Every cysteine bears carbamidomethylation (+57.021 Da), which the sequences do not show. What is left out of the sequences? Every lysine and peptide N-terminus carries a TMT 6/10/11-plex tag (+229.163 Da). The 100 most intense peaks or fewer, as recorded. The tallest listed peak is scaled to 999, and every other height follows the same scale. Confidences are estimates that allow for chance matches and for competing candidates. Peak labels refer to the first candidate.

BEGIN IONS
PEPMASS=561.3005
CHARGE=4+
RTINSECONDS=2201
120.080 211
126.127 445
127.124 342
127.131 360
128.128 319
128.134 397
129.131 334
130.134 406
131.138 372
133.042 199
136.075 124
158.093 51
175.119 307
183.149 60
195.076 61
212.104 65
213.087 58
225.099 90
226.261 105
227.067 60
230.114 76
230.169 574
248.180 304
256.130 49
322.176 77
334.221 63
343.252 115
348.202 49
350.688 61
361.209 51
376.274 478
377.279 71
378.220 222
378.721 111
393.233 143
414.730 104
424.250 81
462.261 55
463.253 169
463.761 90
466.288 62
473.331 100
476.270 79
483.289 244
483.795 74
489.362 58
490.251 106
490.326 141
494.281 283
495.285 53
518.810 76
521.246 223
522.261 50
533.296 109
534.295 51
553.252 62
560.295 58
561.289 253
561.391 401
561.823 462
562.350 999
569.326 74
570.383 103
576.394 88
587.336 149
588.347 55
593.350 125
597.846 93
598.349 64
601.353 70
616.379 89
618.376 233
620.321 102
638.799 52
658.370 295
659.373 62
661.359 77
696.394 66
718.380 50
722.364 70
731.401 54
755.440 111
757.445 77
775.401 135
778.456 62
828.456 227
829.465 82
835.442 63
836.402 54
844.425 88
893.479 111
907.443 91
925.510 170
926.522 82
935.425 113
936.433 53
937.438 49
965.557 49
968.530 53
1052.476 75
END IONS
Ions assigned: 376.274 is y1 +K; 490.326 is y2 +N; 618.376 is y3 +Q; 755.440 is y4 +H; 378.220 is y4++; 965.557 is y6 +PL; 483.289 is y6++; 518.810 is y7++ +A; 597.846 is y9++ +AS; 343.252 is b1 +I; 661.359 is b4 +CGT; 718.380 is b5 +G; 775.401 is b6 +G; 935.425 is b7 +C; 601.353 is y3-NH3; 212.104 is int. ASA-H2O; 230.114 is int. ASA; 256.130 is int. SAP; 348.202 is int. PLH; 133.042 is immonium C(cam); 230.169 is tag ion; 126.127 is reporter; 127.124 is reporter; 127.131 is reporter; 128.128 is reporter; 128.134 is reporter; 129.131 is reporter; 130.134 is reporter; 131.138 is reporter; 377.279 is y1 M+1; 378.721 is y4++ M+1; 483.795 is y6++ M+1; 598.349 is y9++ M+1; 936.433 is b7 M+1; 937.438 is b7 M+2
Match: ICGTGGCLASAPLHQNK (secure)
PTMs: only the fixed ones | Formula: C89[13C]8H162N26[15N]2O28S2 | Theoretical neutral mass: 2241.1764 Da | Mass error: -1.6 ppm | Protein: SPRY domain-containing protein 7 (SPRYD7, Q5W111) | Location: 48-64 | Protein's organism: Homo sapiens | Measured neutral mass: 2241.173 Da

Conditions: organism=Homo sapiens. Recorded for this sample: strain: SaOS-2; material: osteosarcoma cells; tmt mix: MST4 overexpression and empty vector control, three replicates each. Peptides were generated by digestion with trypsin. Fragmentation was carried out by HCD, with Orbitrap Fusion as the instrument.